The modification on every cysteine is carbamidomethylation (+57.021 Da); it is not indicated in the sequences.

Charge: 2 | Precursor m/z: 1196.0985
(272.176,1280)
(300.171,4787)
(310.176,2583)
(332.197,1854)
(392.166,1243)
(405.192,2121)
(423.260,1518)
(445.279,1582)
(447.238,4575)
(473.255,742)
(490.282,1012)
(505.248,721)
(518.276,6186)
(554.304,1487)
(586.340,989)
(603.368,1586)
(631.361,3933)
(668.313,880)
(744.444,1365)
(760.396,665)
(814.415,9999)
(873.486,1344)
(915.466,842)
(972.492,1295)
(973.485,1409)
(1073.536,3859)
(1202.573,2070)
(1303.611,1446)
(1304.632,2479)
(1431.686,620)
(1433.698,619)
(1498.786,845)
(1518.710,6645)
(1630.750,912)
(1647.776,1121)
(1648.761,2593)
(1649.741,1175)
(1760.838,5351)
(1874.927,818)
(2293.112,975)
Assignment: LWFAILESQTETGTPYMLYK 0.99
Modified residues: none; Chemical formula: C113H167N23O32S; Calculated monoisotopic mass: 2390.1868 Da; Precursor error: -1.8 ppm; Explained intensity: 82%; Bond coverage: 16 of 19; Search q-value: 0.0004; Measured neutral mass: 2390.182 Da
Interpreted peaks:
(272.176,1280) (a2)
(300.171,4787) (b2)
(310.176,2583) (y2)
(332.197,1854) (int. FAI)
(392.166,1243) (int. PYM)
(405.192,2121) (int. WFA)
(423.260,1518) (y3)
(445.279,1582) (int. FAIL)
(447.238,4575) (b3)
(473.255,742) (n/a)
(490.282,1012) (a4)
(505.248,721) (int. PYML)
(518.276,6186) (b4)
(554.304,1487) (y4)
(586.340,989) (n/a)
(603.368,1586) (a5)
(631.361,3933) (b5)
(668.313,880) (int. PYMLY)
(744.444,1365) (b6)
(760.396,665) (n/a)
(814.415,9999) (y6)
(873.486,1344) (b7)
(915.466,842) (y7)
(972.492,1295) (y8)
(973.485,1409) (n/a)
(1073.536,3859) (y9)
(1202.573,2070) (y10)
(1303.611,1446) (y11)
(1304.632,2479) (n/a)
(1431.686,620) (y12)
(1433.698,619) (n/a)
(1498.786,845) (n/a)
(1518.710,6645) (y13)
(1630.750,912) (n/a)
(1647.776,1121) (n/a)
(1648.761,2593) (n/a)
(1649.741,1175) (n/a)
(1760.838,5351) (y15)
(1874.927,818) (n/a)
(2293.112,975) (n/a)

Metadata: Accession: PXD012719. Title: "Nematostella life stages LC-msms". Species of origin: Nematostella vectensis. Proteolysis: trypsin. These spectra were measured on Q Exactive. Fragment m/z values are singly charged equivalents where a charge could be assigned, and as recorded otherwise.